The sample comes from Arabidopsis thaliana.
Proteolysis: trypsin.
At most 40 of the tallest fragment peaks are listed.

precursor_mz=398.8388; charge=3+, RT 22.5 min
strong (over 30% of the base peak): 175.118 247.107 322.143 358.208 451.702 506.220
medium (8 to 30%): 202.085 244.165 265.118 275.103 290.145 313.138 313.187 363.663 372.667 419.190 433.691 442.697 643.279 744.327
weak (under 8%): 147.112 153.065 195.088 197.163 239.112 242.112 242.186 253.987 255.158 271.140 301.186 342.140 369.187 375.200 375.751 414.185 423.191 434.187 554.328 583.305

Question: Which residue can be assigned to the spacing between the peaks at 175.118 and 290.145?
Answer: The gap is 115.027, which matches aspartate (D), residue mass 115.027.

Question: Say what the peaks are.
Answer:
175.118  y1
239.112  int TH
265.118  a2
275.103  b2-H2O
290.145  y2
313.138  y5-H2O^2
322.143  y5^2
363.663  y6-H2O^2
372.667  y6^2
414.185  y7-H2O^2
419.190  y3
423.191  y7^2
442.697  y8-H2O^2
451.702  y8^2
506.220  y4
643.279  y5
744.327  y6

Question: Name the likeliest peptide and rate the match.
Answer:
1. EYGTTHSEDR	firm